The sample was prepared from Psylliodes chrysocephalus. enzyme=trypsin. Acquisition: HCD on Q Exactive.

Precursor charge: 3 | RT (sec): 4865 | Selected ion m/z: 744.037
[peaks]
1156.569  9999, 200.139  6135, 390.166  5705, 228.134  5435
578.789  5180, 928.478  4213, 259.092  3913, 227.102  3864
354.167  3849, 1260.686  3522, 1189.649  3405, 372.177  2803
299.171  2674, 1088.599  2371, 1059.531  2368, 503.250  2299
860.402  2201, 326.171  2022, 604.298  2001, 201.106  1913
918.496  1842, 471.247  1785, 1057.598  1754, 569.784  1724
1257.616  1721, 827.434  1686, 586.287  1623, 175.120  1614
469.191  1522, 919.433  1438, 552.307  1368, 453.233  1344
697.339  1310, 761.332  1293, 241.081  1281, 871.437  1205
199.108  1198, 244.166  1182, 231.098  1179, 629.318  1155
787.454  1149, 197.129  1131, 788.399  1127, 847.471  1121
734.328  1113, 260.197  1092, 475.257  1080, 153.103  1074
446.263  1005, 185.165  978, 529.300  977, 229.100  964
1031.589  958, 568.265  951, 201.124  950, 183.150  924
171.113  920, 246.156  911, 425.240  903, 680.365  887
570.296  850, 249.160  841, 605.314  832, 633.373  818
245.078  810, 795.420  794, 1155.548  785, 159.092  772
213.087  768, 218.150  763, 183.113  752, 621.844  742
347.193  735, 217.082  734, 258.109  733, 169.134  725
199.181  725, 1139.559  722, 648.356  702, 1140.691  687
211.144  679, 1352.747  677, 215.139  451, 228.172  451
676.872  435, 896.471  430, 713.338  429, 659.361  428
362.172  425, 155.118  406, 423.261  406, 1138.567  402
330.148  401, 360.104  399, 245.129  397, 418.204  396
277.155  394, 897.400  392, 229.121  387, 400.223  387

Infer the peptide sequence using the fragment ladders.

Taking the precursor at m/z 744.037 with its charge of 3+, we get a neutral mass of 2229.089 Da.

y series | from C-terminus | start H2O + H+ (19.018):
y2 260.197: +241.179 = a gap that may be K + L/I (this step gives no order)
y3 423.261: +163.064 = Y
y4 552.307: +129.046 = E
y5 680.365: +128.058 = Q
y6 827.434: +147.069 = F
y7 928.478: +101.044 = T
y8 1059.531: +131.053 = M
y9 1156.569: +97.038 = P
y10 1257.616: +101.047 = T
Subtracting the last y ion from MH+: 972.48 = an unassigned stretch

b series | from N-terminus | start H+ (1.007):
b2 259.092: +258.085 = maybe E + E
b3 372.177: +113.085 = L/I
b4 471.247: +99.070 = V
b6 697.339: +226.092 = a gap that may be E + P (this step gives no order)
b7 860.402: +163.063 = Y

The complement of y 1257.616 lies 113.09 from b 860.402: L/I

Putting the steps together: [gap 258.085]LV[gap 226.092]YLTPMTFQEY[gap 241.179]. This is not a full sequence. L is written for L/I.

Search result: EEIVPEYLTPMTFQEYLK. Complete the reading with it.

Gap 258.085 -> EE (258.085)
Gap 226.092 -> PE (226.095)
Gap 241.179 -> LK (241.179)
Whole peptide: calculated 2229.092 Da, measured 2229.089.

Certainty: confident, 99%
Fragment annotation: a2 at 231.098, b2-H2O at 241.081, b2 at 259.092, y2 at 260.197, VPE internal at 326.171, TPM internal at 330.148, b3-H2O at 354.167, b3 at 372.177, PEY internal at 390.166, y3 at 423.261, b4-H2O at 453.233, b4 at 471.247, YLTP internal at 475.257, PEYL internal at 503.250, y4 at 552.307, y9-H2O++ at 569.784, y9++ at 578.789, PEYLT internal at 604.298, y10++ at 629.318, y5 at 680.365, b6 at 697.339, y6 at 827.434, b7 at 860.402, y14-H2O++ at 871.437, y7 at 928.478, y8 at 1059.531, y9-H2O at 1138.567, y9-NH3 at 1139.559, y9 at 1156.569, y10 at 1257.616